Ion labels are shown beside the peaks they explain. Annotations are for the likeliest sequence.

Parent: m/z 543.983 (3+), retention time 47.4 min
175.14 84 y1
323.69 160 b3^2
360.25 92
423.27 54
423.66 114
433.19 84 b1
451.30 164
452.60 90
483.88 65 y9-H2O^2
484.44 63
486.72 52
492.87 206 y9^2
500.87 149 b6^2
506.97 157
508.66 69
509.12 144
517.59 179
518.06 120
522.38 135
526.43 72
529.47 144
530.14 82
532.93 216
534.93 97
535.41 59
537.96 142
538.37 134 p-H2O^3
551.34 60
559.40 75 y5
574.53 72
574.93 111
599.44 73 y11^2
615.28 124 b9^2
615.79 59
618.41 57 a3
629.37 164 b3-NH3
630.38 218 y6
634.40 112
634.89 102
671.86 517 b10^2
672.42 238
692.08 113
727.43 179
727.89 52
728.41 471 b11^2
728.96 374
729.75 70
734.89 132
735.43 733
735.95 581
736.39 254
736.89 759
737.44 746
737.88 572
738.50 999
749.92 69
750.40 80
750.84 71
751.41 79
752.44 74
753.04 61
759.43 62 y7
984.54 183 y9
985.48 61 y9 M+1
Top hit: [+304.2071]-QGRPQEAGTLLR
Estimated confidence: secure
Not ruled out: none
Molecular formula: C63[13C]7H121N21[15N]2O21; Monoisotopic mass: 1628.9283 Da; Share of listed intensity explained: 24%; Bond coverage: 8 of 11; From protein: Chaperone protein HscA (KY5_6293c, A0A291QHW6); Organism: Streptomyces formicae; Observed mass: 1628.927 Da

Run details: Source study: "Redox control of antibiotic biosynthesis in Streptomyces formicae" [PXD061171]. Sampled organism(s): Streptomyces formicae. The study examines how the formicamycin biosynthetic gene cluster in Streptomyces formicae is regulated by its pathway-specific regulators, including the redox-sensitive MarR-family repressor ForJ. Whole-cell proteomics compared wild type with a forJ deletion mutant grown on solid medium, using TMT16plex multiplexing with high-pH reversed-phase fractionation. Experimental condition: material: whole-cell biomass; medium: SFM agar; time: 5 days growth. For digestion, trypsin was used. The instrument in this experiment was Orbitrap Eclipse; ions were fragmented by CID. Fragment masses are of low resolution, good to about 0.5 m/z.